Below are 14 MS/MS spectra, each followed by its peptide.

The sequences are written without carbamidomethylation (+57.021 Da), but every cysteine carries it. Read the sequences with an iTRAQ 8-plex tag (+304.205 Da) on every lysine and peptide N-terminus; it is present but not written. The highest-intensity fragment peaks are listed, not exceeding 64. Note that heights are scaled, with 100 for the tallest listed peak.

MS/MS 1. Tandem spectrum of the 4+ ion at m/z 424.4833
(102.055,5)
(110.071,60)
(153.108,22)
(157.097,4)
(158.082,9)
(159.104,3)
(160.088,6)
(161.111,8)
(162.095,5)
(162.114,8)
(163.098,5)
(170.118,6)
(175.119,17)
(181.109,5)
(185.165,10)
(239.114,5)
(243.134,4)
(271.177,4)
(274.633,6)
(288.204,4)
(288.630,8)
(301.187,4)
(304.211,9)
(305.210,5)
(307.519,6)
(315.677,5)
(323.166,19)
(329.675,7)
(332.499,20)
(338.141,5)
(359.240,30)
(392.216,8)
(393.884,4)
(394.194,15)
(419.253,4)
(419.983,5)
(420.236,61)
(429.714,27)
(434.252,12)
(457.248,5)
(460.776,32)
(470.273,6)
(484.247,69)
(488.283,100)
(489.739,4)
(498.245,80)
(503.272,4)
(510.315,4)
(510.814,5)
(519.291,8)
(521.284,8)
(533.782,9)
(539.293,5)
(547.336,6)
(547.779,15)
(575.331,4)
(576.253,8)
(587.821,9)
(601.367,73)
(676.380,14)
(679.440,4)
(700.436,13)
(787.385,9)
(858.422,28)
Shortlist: {"DTHEAHVIEAIR": "99%"}
Modifications: only the fixed ones
Error: -0.8 ppm
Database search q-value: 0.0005
Marked peaks: 102.055: imm E, 110.071: imm H, 175.119: y1+, 239.114: int. TH, 243.134: int. IE, 271.177: y2-NH3+, 288.204: y2+, 301.187: y5++, 305.210: whole tag, 329.675: b3++, 332.499: b6+++, 359.240: y3+, 392.216: y10+++, 394.194: b4++, 419.253: y7++, 419.983: parent-H2O++++, 420.236: b1+, 429.714: b5++, 470.273: y4-H2O+, 488.283: y4+, 498.245: b6++, 503.272: b2-H2O+, 519.291: y9++, 521.284: b2+, 547.779: b7++, 587.821: y10++, 601.367: y5+, 700.436: y6+, 787.385: b4+, 858.422: b5+

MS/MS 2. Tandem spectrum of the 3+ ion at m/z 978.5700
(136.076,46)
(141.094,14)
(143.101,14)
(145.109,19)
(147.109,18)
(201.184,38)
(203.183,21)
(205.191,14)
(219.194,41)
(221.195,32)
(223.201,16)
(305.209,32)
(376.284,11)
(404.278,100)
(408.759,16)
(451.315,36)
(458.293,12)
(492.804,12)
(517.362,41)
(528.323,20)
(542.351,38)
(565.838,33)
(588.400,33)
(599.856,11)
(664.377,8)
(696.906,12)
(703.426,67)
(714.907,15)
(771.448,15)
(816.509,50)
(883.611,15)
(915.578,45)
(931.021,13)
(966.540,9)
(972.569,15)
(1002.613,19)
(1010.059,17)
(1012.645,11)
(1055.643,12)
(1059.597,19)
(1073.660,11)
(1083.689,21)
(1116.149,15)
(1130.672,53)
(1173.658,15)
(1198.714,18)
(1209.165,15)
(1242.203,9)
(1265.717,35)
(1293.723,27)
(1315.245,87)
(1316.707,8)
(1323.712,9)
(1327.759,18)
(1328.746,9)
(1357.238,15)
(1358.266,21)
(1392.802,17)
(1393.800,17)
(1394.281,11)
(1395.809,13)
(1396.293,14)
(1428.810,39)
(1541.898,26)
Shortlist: {"VLADIVSAGYVLTEDAEKK": "99%"}
Modifications: only the fixed ones
Error: -0.3 ppm
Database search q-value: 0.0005
Marked peaks: 136.076: imm Y, 305.209: whole tag, 376.284: a1+, 404.278: b1+, 451.315: y1+, 517.362: b2+, 542.351: y4++, 588.400: b3+, 599.856: y5++, 664.377: y6++, 703.426: b4+, 714.907: y7++, 771.448: y8++, 816.509: b5+, 883.611: y2+, 915.578: b6+, 931.021: y11++, 966.540: y12++, 972.569: parent-H2O+++, 1002.613: b7+, 1010.059: y13++, 1012.645: y3+, 1055.643: b8-H2O+, 1059.597: y14++, 1073.660: b8+, 1083.689: y4+, 1116.149: y15++, 1130.672: b9+, 1173.658: y16++, 1198.714: y5+, 1209.165: y17++, 1242.203: b18++, 1265.717: y18++, 1293.723: b10+, 1327.759: y6+, 1392.802: b11+, 1393.800: b11+ iso1, 1428.810: y7+, 1541.898: y8+

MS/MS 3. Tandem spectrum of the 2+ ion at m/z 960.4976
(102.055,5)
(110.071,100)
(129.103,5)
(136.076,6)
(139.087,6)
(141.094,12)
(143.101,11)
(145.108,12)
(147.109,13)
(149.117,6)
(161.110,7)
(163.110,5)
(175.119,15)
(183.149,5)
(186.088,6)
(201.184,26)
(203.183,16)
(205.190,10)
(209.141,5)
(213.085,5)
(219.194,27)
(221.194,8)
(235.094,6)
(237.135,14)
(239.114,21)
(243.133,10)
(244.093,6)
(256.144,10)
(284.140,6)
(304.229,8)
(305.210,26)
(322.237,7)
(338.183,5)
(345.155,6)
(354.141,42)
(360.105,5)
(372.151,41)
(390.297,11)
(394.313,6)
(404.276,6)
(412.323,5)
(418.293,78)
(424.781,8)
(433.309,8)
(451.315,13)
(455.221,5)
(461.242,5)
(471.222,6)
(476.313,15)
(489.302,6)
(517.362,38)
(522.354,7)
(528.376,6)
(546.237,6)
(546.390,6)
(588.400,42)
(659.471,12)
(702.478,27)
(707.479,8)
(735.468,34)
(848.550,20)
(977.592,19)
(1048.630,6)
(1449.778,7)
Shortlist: {"IVAFLEASANEVHTD": "99%"}
Modifications: only the fixed ones
Error: -7.1 ppm
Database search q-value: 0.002
Marked peaks: 102.055: imm E, 110.071: imm H, 186.088: int. AN, 209.141: int. VH-CO, 235.094: y2+, 237.135: int. VH, 239.114: int. HT, 243.133: int. LE, 244.093: int. NE, 305.210: whole tag, 338.183: int. VHT, 354.141: y3-H2O+, 372.151: y3+, 390.297: a1+, 418.293: b1+, 471.222: y4+, 517.362: b2+, 588.400: b3+, 735.468: b4+, 848.550: b5+, 977.592: b6+, 1048.630: b7+, 1449.778: b11+

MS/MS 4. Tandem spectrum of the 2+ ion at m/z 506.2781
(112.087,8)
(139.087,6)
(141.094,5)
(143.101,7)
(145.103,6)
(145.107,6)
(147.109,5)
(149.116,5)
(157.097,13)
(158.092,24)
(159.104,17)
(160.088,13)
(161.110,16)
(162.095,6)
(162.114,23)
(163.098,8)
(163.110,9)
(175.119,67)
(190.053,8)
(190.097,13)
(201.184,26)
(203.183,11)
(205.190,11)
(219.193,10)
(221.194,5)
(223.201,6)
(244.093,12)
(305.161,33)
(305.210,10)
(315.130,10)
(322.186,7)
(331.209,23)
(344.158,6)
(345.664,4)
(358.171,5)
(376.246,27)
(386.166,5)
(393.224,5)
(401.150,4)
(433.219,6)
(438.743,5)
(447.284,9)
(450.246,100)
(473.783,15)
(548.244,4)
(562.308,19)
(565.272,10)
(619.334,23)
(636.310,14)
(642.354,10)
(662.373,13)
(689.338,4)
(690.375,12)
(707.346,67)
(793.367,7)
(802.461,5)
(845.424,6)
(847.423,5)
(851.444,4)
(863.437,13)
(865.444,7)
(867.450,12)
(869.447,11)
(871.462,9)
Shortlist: {"AADGAFR": "99%"}
Modifications: only the fixed ones
Error: -3.5 ppm
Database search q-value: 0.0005
Marked peaks: 112.087: imm R-NH3, 158.092: y1-NH3+, 175.119: y1+, 244.093: int. ADG, 305.161: y2-NH3+, 305.210: whole tag, 315.130: int. ADGA, 322.186: y2+, 376.246: b1+, 393.224: y3+, 433.219: y4-NH3+, 447.284: b2+, 450.246: y4+, 548.244: y5-NH3+, 562.308: b3+, 565.272: y5+, 619.334: b4+, 636.310: y6+, 662.373: a5+, 690.375: b5+

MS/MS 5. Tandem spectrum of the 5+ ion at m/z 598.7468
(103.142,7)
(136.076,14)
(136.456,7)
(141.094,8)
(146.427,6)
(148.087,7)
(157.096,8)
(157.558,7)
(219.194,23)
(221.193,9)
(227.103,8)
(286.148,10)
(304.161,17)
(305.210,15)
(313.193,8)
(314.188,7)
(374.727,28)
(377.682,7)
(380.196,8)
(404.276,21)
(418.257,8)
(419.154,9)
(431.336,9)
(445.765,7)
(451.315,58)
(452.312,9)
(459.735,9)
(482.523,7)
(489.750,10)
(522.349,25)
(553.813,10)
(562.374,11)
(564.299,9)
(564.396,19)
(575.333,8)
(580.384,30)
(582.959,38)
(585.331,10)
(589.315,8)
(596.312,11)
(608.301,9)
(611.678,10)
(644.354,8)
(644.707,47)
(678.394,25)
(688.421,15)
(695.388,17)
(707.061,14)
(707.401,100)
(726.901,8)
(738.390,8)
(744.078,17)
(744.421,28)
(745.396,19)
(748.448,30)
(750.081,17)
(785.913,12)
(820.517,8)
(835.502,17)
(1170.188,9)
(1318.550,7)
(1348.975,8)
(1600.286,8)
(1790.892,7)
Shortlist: {"VGNLFVFDNLGKTEVPEAK": "90%"}
Modifications: only the fixed ones
Error: -2.5 ppm
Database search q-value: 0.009
Marked peaks: 305.210: whole tag, 374.727: y4++, 404.276: b1+, 451.315: y1+, 522.349: y2+, 575.333: b3+, 688.421: b4+, 748.448: y4+, 835.502: b5+, 1170.188: b16++

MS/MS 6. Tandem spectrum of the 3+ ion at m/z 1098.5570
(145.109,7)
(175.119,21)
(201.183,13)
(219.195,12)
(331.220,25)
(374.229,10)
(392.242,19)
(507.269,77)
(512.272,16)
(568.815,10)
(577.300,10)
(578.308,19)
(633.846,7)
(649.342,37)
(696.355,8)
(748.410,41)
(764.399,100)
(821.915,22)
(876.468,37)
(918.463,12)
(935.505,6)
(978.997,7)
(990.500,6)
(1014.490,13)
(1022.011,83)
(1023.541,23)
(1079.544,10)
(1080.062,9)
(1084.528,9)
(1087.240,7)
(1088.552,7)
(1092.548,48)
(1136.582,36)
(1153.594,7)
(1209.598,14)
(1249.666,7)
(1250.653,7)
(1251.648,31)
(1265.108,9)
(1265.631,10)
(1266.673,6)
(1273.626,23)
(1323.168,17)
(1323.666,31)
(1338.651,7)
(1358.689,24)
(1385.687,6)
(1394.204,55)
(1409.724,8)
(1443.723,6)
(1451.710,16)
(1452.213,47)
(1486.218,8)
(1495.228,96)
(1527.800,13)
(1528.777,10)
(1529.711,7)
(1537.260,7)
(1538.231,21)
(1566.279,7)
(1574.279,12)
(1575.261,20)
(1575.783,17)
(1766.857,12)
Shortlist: {"SDAAVQFIDSALEDNFIFASLSSTERR": "99%"}
Modifications: only the fixed ones
Error: -0.8 ppm
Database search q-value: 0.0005
Marked peaks: 175.119: y1+, 331.220: y2+, 392.242: b1+, 507.269: b2+, 577.300: y10++, 578.308: b3+, 633.846: y11++, 649.342: b4+, 748.410: b5+, 764.399: y13++, 821.915: y14++, 876.468: b6+, 918.463: y8-NH3+, 935.505: y8+, 1022.011: y18++, 1023.541: b7+, 1079.544: y19++, 1092.548: parent-H2O+++, 1136.582: y10-NH3+, 1153.594: y10+, 1209.598: y21++, 1249.666: y11-NH3+, 1251.648: b9+, 1265.108: y22-NH3++, 1266.673: y11+, 1273.626: y22++, 1323.168: y23++, 1323.666: y23++ iso1, 1358.689: y24++, 1385.687: y25-NH3++, 1394.204: y25++, 1409.724: b11+, 1451.710: y26++, 1452.213: y26++ iso1, 1527.800: y13+, 1766.857: b14+

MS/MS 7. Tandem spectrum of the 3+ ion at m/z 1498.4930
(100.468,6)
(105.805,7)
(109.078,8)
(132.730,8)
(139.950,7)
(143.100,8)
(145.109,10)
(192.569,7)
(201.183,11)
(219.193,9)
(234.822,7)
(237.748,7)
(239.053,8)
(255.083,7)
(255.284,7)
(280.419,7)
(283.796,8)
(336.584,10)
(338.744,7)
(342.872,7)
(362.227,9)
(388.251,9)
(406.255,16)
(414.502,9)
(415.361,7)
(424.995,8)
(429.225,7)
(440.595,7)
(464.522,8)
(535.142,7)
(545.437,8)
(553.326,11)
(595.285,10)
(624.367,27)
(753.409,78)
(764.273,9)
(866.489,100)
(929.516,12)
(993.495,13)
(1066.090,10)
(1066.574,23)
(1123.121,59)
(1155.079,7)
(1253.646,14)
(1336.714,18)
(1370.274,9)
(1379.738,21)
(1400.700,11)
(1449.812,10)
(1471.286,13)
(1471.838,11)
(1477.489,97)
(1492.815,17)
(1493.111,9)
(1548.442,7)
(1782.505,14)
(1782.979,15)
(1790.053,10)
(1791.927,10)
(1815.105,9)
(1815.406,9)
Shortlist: {"TFAEIPNGFAAFKEIPAGGLVQLLFFIGVLESSVM(ox)R": "90%"}
Modifications: oxidation on M35
Error: -2.7 ppm
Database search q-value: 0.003
Marked peaks: 406.255: b1+, 553.326: b2+, 595.285: y5+, 624.367: b3+, 753.409: b4+, 866.489: b5+, 993.495: y9+, 1066.574: b14++, 1123.121: b15++, 1253.646: y11+, 1336.714: y12-CH4SO+, 1370.274: b21++, 1400.700: y12+, 1492.815: parent-NH3+++

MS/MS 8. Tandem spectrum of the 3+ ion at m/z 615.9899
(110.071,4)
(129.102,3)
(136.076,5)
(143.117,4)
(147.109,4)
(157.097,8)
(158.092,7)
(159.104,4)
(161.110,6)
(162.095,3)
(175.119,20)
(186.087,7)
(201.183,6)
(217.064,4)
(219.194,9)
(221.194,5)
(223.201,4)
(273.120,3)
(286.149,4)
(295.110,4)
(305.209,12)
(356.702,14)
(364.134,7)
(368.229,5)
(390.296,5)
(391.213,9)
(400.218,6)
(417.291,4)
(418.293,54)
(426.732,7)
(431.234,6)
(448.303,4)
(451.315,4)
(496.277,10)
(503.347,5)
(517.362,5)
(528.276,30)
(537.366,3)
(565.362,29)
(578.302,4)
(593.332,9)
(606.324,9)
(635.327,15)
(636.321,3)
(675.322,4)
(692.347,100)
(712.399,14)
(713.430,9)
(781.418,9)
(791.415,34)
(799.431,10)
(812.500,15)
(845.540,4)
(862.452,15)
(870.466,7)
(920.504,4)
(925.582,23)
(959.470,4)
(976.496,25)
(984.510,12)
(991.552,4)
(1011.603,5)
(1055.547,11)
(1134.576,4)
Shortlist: {"IFM(ox)SANAVGGFQQR": "99%"}
Modifications: oxidation on M3
Error: -1.7 ppm
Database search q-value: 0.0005
Marked peaks: 129.102: int. VG-CO, 157.097: int. VG, 158.092: y1-NH3+, 175.119: y1+, 186.087: int. AN, 273.120: int. SAN, 286.149: y2-NH3+, 295.110: int. FM(ox), 390.296: a1+, 418.293: b1+, 431.234: y3+, 537.366: a2+, 565.362: b2+, 578.302: y4+, 635.327: y5+, 675.322: y6-NH3+, 692.347: y6+, 712.399: b3+, 781.418: b4-H2O+, 791.415: y7+, 799.431: b4+, 862.452: y8+, 870.466: b5+, 959.470: y9-NH3+, 976.496: y9+, 984.510: b6+, 991.552: b7-CH4SO+, 1055.547: b7+, 1134.576: y11+

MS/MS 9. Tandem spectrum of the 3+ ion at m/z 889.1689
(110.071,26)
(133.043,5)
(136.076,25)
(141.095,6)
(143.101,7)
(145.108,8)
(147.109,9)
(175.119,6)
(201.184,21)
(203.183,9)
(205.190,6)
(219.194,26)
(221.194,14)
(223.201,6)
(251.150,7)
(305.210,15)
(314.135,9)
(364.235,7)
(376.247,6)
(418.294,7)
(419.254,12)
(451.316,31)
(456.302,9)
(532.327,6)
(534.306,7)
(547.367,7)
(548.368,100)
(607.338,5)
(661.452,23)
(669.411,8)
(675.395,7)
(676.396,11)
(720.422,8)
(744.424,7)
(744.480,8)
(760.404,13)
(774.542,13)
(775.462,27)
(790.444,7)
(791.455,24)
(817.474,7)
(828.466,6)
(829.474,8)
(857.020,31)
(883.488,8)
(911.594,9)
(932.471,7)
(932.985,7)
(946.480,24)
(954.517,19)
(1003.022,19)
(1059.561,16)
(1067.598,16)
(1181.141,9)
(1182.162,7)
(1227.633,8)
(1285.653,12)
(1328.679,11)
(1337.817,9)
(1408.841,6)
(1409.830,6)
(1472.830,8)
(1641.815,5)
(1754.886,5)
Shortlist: {"NTSLAYLCTPTDLHLIPK": "99%"}
Modifications: only the fixed ones
Error: +2.9 ppm
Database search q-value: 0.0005
Marked peaks: 110.071: imm H, 133.043: imm C(cam), 136.076: imm Y, 251.150: int. LH, 305.210: whole tag, 314.135: int. PTD, 364.235: int. LHL, 419.254: b1+, 451.316: y1+, 456.302: y5++, 548.368: y2+, 607.338: b3+, 661.452: y3+, 669.411: y9++, 720.422: b4+, 774.542: y4+, 791.455: b5+, 883.488: parent-NH3+++, 911.594: y5+, 946.480: b14++, 954.517: b6+, 1003.022: b15++, 1059.561: b16++, 1067.598: b7+, 1227.633: b8+, 1328.679: b9+, 1337.817: y9+, 1641.815: b12+, 1754.886: b13+

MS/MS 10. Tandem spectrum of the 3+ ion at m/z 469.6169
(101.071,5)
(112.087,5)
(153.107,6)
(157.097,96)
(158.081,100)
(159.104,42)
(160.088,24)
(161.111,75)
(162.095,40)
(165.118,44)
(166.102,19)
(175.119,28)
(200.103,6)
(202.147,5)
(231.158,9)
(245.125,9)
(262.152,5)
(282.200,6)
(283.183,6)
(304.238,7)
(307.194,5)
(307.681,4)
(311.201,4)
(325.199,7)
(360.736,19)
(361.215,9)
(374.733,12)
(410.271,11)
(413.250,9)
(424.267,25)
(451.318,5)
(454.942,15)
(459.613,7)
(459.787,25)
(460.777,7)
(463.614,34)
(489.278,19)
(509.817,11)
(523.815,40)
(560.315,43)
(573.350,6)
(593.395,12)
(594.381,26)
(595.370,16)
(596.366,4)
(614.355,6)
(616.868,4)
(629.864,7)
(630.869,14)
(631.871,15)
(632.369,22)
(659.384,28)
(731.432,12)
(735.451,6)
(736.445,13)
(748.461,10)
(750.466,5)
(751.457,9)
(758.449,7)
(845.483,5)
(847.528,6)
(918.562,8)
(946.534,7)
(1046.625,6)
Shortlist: {"RTSVVAQVSR": "99%"}
Modifications: only the fixed ones
Error: -1.4 ppm
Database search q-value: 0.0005
Marked peaks: 101.071: imm Q, 112.087: imm R-NH3, 175.119: y1+, 231.158: b1++, 245.125: y2-NH3+, 262.152: y2+, 325.199: b3++, 361.215: y3+, 374.733: b4++, 424.267: b5++, 459.787: b6++, 463.614: parent-H2O+++, 489.278: y4+, 523.815: b7++, 560.315: y5+, 573.350: b8++, 616.868: b9++, 632.369: b3-NH3+, 659.384: y6+, 731.432: b4-NH3+, 748.461: b4+, 758.449: y7+, 845.483: y8+, 847.528: b5+, 918.562: b6+, 946.534: y9+, 1046.625: b7+

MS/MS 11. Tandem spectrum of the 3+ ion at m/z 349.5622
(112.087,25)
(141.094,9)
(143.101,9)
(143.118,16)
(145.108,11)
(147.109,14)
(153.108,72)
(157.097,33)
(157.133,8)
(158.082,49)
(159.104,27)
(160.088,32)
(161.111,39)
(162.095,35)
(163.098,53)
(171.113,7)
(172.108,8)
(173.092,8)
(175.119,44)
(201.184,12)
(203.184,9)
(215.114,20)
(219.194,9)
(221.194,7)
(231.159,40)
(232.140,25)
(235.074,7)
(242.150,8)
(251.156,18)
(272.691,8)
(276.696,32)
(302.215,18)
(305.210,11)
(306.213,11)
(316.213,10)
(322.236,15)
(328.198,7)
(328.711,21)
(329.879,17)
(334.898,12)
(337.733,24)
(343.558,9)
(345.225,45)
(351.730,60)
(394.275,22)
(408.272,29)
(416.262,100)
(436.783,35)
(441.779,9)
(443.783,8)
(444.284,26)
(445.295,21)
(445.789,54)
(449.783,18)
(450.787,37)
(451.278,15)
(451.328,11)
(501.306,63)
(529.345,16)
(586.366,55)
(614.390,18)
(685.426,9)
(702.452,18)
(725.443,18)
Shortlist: {"RGLALGR": "90%", "RGIALGR": "10%"}
Modifications: only the fixed ones
Error: -1.5 ppm
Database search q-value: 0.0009
Marked peaks (top candidate): 112.087: imm R-NH3, 143.118: int. GL-CO, 171.113: int. GL, 175.119: y1+, 215.114: y2-NH3+, 231.159: b1++, 232.140: y2+, 242.150: int. GLA, 251.156: b2-NH3++, 305.210: whole tag, 316.213: b3++, 328.198: y3-NH3+, 343.558: parent-H2O+++, 345.225: y3+, 351.730: b4++, 408.272: b5++, 416.262: y4+, 436.783: b6++, 501.306: b2-NH3+, 529.345: y5+, 586.366: y6+, 614.390: b3-NH3+, 685.426: b4-NH3+, 702.452: b4+

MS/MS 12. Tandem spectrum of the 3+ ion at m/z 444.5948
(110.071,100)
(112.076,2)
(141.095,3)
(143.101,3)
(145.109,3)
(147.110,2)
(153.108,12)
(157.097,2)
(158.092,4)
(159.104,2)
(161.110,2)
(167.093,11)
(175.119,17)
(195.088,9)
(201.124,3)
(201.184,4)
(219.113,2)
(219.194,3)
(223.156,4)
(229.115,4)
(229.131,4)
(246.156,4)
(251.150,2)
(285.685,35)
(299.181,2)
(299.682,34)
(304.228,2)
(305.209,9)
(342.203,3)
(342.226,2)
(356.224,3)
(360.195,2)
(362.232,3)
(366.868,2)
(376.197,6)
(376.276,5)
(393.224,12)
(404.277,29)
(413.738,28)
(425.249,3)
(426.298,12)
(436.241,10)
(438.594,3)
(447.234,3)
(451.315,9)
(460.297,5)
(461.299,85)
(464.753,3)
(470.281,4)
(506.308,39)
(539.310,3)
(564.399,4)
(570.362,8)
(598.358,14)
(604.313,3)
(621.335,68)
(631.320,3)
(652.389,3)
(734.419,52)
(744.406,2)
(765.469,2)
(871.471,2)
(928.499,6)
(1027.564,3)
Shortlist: {"VGHLDLFAR": "99%"}
Modifications: only the fixed ones
Error: -2.9 ppm
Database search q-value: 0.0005
Marked peaks: 110.071: imm H, 158.092: y1-NH3+, 167.093: int. GH-CO, 175.119: y1+, 195.088: int. GH, 219.113: int. FA, 223.156: int. HL-CO, 229.131: y2-NH3+, 246.156: y2+, 251.150: int. HL, 299.682: b3++, 342.203: int. LDL, 356.224: b4++, 376.197: y3-NH3+, 393.224: y3+, 404.277: b1+, 413.738: b5++, 436.241: y7++, 438.594: parent-H2O+++, 461.299: b2+, 464.753: y8++, 470.281: b6++, 506.308: y4+, 570.362: a3+, 598.358: b3+, 604.313: y5-NH3+, 621.335: y5+, 734.419: y6+, 871.471: y7+, 928.499: y8+

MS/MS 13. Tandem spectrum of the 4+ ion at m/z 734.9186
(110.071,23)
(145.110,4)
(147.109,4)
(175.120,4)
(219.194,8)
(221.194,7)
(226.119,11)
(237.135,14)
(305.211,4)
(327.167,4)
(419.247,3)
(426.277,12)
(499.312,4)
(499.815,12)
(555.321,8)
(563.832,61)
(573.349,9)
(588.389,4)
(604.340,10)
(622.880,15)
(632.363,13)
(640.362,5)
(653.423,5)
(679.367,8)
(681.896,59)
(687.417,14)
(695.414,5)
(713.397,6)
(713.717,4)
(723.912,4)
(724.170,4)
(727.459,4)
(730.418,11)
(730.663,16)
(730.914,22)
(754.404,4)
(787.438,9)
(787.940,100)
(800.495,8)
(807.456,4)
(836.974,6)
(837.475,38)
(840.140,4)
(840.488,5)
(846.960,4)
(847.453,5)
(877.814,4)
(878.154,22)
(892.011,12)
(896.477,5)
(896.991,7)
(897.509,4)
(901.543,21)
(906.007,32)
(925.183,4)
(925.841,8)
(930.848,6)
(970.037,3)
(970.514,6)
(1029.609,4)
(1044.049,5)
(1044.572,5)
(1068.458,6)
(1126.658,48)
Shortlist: {"NKFFVSQDVHPQTIGLIQTR": "99%"}
Modifications: only the fixed ones
Error: -1.4 ppm
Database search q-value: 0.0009
Marked peaks: 110.071: imm H, 175.120: y1+, 226.119: int. PQ, 237.135: int. VH, 305.211: whole tag, 327.167: int. PQT, 426.277: b2++, 499.815: b3++, 555.321: y10-NH3++, 563.832: y10++, 573.349: b4++, 604.340: b10+++, 622.880: b5++, 632.363: y11++, 679.367: b12+++, 681.896: y12++, 687.417: y6+, 730.418: b7++, 730.663: parent-NH3++++, 730.914: parent-NH3++++ iso1, 787.940: b8++, 800.495: y7+, 807.456: b16+++, 837.475: b9++, 840.140: y19+++, 846.960: y15++, 896.477: y16++, 896.991: b10-H2O++, 901.543: y8+, 906.007: b10++, 970.037: y17++, 1029.609: y9+, 1126.658: y10+

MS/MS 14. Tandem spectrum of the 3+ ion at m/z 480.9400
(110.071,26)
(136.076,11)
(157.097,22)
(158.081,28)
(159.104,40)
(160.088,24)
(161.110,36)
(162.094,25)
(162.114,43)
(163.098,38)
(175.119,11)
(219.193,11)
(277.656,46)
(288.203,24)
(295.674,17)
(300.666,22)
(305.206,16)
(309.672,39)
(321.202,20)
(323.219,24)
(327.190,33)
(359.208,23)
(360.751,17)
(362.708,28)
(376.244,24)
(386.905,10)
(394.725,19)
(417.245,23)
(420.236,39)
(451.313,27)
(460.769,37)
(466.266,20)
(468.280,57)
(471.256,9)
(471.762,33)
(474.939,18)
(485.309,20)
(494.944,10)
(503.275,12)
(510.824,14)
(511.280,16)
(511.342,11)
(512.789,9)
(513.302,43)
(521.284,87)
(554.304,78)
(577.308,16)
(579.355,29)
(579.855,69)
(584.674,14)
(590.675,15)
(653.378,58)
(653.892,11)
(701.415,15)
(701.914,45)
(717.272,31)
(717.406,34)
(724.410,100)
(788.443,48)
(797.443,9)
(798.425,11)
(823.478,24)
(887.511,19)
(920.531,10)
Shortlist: {"DTPVAVHEIR": "99%"}
Modifications: only the fixed ones
Error: -4.0 ppm
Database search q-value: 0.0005
Marked peaks: 110.071: imm H, 175.119: y1+, 277.656: y4++, 288.203: y2+, 327.190: y5++, 362.708: y6++, 417.245: y3+, 420.236: b1+, 460.769: y8++, 474.939: parent-H2O+++, 503.275: b2-H2O+, 512.789: b7++, 521.284: b2+, 554.304: y4+, 577.308: b8++, 653.378: y5+, 717.406: b4+, 724.410: y6+, 788.443: b5+, 823.478: y7+, 887.511: b6+, 920.531: y8+

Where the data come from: Sample species: Phaeodactylum tricornutum. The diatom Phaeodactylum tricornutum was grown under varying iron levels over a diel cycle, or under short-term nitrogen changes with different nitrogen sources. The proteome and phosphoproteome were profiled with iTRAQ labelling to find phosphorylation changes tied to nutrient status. Proteolysis was carried out with trypsin. Instrument of acquisition: LTQ Orbitrap Velos.